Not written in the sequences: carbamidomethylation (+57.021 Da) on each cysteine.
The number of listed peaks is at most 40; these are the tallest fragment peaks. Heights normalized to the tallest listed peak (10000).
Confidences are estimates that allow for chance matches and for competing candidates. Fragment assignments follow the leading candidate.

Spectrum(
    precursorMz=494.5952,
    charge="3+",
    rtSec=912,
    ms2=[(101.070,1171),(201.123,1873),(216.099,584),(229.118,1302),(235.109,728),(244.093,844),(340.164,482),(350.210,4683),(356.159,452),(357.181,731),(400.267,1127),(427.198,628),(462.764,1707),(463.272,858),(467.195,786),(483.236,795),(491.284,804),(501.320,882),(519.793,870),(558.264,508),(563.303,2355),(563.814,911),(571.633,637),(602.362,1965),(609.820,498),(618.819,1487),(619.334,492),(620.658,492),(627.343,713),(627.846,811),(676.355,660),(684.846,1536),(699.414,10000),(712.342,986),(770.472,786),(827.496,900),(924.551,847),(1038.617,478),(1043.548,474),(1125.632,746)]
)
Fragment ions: [(400.267, "y3+ +PRK"), (501.320, "y4+ +T"), (602.362, "y5+ +T"), (699.414, "y6+ +P"), (350.210, "y6++"), (462.764, "y9++ +PGA"), (491.284, "y10++ +G"), (519.793, "y11++ +G"), (563.303, "y12++ +S"), (627.343, "y13++ +Q"), (684.846, "y14++ +D"), (229.118, "b2+ +LD"), (357.181, "b3+ +Q"), (618.819, "y13-NH3++"), (201.123, "a2+"), (216.099, "internal-QS"), (244.093, "internal-DQ"), (101.070, "imm Q"), (627.846, "y13++ isotope")]
Putative peptide: LDQSGGPGAPTTPRK, probability 0.99
Modifications: none | Mass error: +0.2 ppm | Intensity explained: 71%

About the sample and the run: The biological source of the sample is Homo sapiens. Fragmentation mode: HCD.